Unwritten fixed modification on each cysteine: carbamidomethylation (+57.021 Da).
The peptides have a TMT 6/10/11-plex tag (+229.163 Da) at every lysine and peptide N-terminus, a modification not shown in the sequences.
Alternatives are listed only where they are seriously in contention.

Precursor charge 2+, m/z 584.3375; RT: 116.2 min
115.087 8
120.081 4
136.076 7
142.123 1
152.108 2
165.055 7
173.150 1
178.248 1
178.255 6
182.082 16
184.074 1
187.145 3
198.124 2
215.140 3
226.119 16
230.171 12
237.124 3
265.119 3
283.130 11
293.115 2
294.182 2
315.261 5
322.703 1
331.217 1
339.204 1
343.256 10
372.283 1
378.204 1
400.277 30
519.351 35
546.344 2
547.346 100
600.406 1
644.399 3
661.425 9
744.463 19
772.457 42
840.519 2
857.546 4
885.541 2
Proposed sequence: LGFPQLTY
Reliability: confident
Other contenders: n/a
Calculated mass: 1166.6539 Da
Precursor error: +5.6 ppm
Share of listed intensity explained: 87%
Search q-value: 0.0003
Species: Desulfitobacterium hafniense
Precursor neutral mass: 1166.660 Da
Assigned peaks:
115.087 8 ?
120.081 4 imm F
136.076 7 imm Y
142.123 1 ?
152.108 2 ?
165.055 7 ?
173.150 1 ?
178.248 1 ?
178.255 6 ?
182.082 16 y1
184.074 1 ?
187.145 3 internal LT-CO
198.124 2 internal PQ-CO
215.140 3 internal LT
226.119 16 internal PQ
230.171 12 intact tag
237.124 3 ?
265.119 3 y2-H2O
283.130 11 y2
293.115 2 ?
294.182 2 ?
315.261 5 a1
322.703 1 ?
331.217 1 ?
339.204 1 internal PQL
343.256 10 b1
372.283 1 a2
378.204 1 y3-H2O
400.277 30 b2
519.351 35 a3
546.344 2 ?
547.346 100 b3
600.406 1 ?
644.399 3 b4
661.425 9 ?
744.463 19 a5
772.457 42 b5
840.519 2 ?
857.546 4 a6
885.541 2 b6

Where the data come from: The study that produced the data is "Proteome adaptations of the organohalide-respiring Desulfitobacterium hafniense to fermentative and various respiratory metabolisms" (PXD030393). Sample origin: Desulfitobacterium hafniense DCB-2. Sample conditions: strain: DCB-2; material: cells; extract: OFF-Gel peptide fraction; fraction: 05. Enzymatic digestion was performed using trypsin. Instrument: Orbitrap Fusion Lumos (fragmentation by HCD).